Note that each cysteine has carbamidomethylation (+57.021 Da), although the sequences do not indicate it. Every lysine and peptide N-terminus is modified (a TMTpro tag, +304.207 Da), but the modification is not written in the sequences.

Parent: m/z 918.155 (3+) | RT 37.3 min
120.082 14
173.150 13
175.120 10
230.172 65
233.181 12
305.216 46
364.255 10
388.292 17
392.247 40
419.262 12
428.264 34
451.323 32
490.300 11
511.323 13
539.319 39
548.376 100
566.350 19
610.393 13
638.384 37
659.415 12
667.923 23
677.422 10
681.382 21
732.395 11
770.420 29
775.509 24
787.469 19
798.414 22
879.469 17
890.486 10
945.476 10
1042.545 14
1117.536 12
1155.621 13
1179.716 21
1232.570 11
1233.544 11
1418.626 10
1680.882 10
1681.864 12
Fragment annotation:
  451.323 y1 +K
  548.376 y2 +P
  677.422 y3 +E
  667.923 y6 2+ +PQK
  392.247 b1 +S
  539.319 b2 +F
  638.384 b3 +V
  798.414 b4 +C
  945.476 b5 +F
  1117.536 b7 +GD
  1232.570 b8 +D
  1418.626 b10 +GE
  659.415 y3-H2O
  364.255 a1
  511.323 a2
  610.393 a3
  770.420 a4
  787.469 internal EPQK
  120.082 Imm-F
  305.216 whole tag
Rank 1: SFVCFGDDGEPQKEPK 0.99
PTMs: only the fixed ones; Elemental formula: C104[13C]21H193N23[15N]6O37S; Monoisotopic mass: 2751.4360 Da; Explained intensity: 58%; Precursor neutral mass: 2751.443 Da

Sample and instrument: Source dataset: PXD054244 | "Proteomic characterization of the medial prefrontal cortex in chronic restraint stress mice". The sample was sourced from Mus musculus. The proteins underwent trypsin digestion. Acquired on Orbitrap Fusion Lumos.